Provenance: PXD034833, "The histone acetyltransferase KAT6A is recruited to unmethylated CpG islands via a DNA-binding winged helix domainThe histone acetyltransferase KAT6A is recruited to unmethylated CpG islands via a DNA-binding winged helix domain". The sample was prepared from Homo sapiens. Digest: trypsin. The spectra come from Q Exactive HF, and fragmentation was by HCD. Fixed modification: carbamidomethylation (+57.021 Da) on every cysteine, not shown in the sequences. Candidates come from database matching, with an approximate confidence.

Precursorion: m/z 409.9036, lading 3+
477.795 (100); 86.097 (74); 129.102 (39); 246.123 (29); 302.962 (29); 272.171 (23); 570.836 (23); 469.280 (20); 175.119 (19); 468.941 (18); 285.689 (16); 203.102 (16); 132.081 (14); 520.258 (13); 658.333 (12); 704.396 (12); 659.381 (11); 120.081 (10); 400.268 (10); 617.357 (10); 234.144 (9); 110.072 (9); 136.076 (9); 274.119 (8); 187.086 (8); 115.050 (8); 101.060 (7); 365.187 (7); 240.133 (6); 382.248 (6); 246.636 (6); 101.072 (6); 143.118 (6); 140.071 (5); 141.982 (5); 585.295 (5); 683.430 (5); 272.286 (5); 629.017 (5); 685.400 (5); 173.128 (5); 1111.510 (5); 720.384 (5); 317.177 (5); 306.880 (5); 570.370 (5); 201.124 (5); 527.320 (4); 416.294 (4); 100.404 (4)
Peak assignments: 175.119 y1, 272.171 y2, 400.268 y3, 570.370 y5, 285.689 y5^2, 685.400 y6, 477.795 y8^2, 570.836 y9^2, 274.119 b2, 658.333 b5, 469.280 y8-17^2, 246.123 a2, 86.097 L/I immonium
Sequences that fit:
* SWLRDGLKPR	0.99
PTMs: none; Elemental formula: C55H90N18O14; Precursor error: +0.5 ppm; Backbone bonds with an ion: 7 of 9; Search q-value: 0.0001; Source protein: Methionine--tRNA ligase, cytoplasmic (MARS1, P56192); Residues: 484-493; Organism: Homo sapiens; Measured neutral mass: 1226.689 Da; Order not fixed by the main ion series: L3-R4, G6-L7